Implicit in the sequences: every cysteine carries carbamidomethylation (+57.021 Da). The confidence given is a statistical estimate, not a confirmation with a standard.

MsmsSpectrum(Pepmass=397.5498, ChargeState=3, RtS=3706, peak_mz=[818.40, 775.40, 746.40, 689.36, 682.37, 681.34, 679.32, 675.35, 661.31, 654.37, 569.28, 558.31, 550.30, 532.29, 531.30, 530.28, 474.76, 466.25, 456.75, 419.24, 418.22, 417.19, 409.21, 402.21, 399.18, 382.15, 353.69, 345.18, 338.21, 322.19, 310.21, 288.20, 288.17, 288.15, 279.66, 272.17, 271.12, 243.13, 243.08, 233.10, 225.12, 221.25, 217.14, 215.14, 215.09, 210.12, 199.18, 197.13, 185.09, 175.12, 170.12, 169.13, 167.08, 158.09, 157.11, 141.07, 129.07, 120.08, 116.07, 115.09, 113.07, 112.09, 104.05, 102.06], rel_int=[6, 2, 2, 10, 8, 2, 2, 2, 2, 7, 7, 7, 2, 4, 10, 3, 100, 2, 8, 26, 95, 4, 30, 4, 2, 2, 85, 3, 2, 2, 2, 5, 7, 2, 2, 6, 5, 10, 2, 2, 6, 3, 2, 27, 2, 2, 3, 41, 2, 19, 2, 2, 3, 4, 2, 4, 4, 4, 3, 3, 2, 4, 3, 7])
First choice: ELLEMRPFR (0.99)
Mods: none
Formula: C53H87N15O14S
Error: -0.2 ppm
Source protein: Actin-related protein 5 (ACTR5, Q9H9F9)
Location: 510-518
Organism: Homo sapiens
Precursor neutral mass: 1189.628 Da
What each peak is:
- y1, 175.12
- y2, 322.19
- y3, 419.24
- y3^2, 210.12
- y4^2, 288.17
- y5^2, 353.69
- y6^2, 418.22
- y7^2, 474.76
- y8^2, 531.30
- b2, 243.13
- y1-H2O, 157.11
- y1-NH3, 158.09
- y3-NH3, 402.21
- y4-NH3, 558.31
- y4-NH3^2, 279.66
- y5-NH3, 689.36
- y5-NH3^2, 345.18
- y6-NH3, 818.40
- y6-H2O^2, 409.21
- y7-NH3^2, 466.25
- b2-H2O, 225.12
- b3-H2O, 338.21
- a1, 102.06
- a2, 215.14
- int(MR), 288.15
- int(EMR-H2O), 399.18
- int(EMR), 417.19
- int(LEMR), 530.28
- imm(M), 104.05
- imm(R-NH3), 112.09
- imm(F), 120.08

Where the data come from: The sample originates from Homo sapiens. Experimental condition: material: bladder tissue; method: LC-MS/MS, Q Exactive HF. For digestion, trypsin was used. Method used for fragmentation: HCD.